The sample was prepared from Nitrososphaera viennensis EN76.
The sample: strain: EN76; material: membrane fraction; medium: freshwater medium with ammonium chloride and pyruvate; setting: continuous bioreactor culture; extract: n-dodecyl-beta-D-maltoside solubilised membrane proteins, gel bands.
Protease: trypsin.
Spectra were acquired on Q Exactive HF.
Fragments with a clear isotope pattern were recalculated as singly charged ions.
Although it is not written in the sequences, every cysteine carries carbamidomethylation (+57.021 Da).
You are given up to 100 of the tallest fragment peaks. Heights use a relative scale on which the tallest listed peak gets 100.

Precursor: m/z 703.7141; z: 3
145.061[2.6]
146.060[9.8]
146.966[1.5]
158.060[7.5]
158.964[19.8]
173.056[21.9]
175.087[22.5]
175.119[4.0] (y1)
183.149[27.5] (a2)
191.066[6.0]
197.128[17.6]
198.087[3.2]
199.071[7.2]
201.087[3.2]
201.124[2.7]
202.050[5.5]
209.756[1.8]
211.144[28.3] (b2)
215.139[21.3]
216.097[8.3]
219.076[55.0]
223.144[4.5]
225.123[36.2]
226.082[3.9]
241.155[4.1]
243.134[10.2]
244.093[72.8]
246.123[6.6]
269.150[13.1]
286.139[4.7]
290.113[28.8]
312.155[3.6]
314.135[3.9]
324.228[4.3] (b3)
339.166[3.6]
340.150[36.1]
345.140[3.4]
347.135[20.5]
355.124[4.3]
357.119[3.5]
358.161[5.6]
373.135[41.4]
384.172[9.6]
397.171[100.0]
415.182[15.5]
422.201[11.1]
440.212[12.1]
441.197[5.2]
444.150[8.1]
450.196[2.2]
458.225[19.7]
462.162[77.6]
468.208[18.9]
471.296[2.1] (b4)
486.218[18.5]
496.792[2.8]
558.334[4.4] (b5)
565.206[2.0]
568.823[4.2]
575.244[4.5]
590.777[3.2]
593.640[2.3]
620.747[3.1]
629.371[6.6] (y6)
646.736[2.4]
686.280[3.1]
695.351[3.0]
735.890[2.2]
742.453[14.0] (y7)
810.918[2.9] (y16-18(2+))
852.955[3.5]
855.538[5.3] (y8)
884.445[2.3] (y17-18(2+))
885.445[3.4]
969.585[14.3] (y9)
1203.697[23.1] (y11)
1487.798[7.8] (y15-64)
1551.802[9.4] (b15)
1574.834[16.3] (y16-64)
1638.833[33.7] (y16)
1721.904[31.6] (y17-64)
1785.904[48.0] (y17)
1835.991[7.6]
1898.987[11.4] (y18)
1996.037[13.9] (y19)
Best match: LPIFSGSGM(+15.99)PHNILAAQIAR
Confidence: 99%
Modifications: oxidation on M9
Molecular formula: C94H153N27O26S
Precursor mass error: +0.2 ppm
Share of listed intensity explained: 26%
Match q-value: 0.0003
From protein: A-type ATP synthase subunit B (atpB, A0A060HSU8)
Position in protein: 152-171
Protein's organism: Nitrososphaera viennensis